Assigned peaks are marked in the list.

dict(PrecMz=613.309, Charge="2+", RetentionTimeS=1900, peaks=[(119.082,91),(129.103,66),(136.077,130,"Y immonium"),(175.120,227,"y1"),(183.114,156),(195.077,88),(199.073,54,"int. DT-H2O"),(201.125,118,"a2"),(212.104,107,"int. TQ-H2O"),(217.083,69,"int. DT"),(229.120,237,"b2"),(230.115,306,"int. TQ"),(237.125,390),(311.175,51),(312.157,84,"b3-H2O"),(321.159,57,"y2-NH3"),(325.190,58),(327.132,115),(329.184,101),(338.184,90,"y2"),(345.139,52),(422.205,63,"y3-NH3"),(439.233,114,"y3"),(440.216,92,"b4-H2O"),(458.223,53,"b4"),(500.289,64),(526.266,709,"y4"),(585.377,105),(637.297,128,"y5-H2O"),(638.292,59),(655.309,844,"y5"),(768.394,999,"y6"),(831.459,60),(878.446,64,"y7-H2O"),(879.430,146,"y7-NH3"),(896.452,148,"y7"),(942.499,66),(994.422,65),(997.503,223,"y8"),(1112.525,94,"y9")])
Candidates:
* LDTQLESTYR [99%]
Backbone bonds with an ion: 9 of 9
Neutral mass: 1224.603 Da

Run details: The sample derives from Homo sapiens. Fragmentation used: HCD.